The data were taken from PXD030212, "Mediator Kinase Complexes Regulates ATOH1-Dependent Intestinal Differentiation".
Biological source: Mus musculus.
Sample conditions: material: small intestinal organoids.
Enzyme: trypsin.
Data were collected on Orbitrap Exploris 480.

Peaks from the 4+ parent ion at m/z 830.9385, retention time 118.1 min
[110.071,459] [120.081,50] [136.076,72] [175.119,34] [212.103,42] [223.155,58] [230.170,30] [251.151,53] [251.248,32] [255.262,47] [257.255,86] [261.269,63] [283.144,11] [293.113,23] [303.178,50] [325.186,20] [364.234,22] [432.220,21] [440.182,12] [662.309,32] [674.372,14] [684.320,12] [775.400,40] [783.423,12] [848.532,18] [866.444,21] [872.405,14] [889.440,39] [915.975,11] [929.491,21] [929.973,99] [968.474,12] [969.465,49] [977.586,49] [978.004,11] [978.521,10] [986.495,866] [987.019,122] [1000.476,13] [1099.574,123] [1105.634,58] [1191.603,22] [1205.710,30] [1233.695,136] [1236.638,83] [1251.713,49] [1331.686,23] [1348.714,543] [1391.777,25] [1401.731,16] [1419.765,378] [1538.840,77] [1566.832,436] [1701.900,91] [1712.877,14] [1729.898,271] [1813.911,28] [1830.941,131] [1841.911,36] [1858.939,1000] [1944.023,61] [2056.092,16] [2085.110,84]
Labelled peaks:
175.119: y1
303.178: y2
432.220: y3
662.309: y5
775.400: y6
889.440: y7
986.495: y8
1099.574: y9
1236.638: y10
987.019: y16^2
848.532: b3
977.586: b4
1105.634: b5
1233.695: b6
1348.714: b7
1419.765: b8
1566.832: b9
1729.898: b10
1858.939: b11
929.973: b11^2
2085.110: b13
872.405: y7-NH3
968.474: y8-H2O
969.465: y8-NH3
1331.686: b7-NH3
1712.877: b10-NH3
1841.911: b11-NH3
978.004: b12-NH3^2
1205.710: a6
1391.777: a8
1538.840: a9
1701.900: a10
1830.941: a11
212.103: int PN
223.155: int LH-CO
251.151: int LH
293.113: int YE
325.186: int LPN
364.234: int ILH
440.182: int FYE
684.320: int PNLTEE
110.071: immonium H
120.081: immonium F
136.076: immonium Y
230.170: cleaved tag
Peptide call: (+229.16)-FNK(+229.16)EQQN(+0.98)AFYEILHLPNLTEEQR
Reliability: 90%
Next best: (+229.16)-FNK(+229.16)EQQ(+0.98)NAFYEILHLPNLTEEQR [5%]
Positional isomers that this scan does not fully resolve.
Mods: a TMT 6/10/11-plex tag on the N-terminus, a TMT 6/10/11-plex tag on K3 and deamidation on N7; Calculated mass: 3319.7243 Da; Precursor error: +0.2 ppm; Intensity explained: 92%; Bond coverage: 18 of 22; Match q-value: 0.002; Protein: Immunoglobulin G-binding protein A (spa, P38507); Taxon: Staphylococcus aureus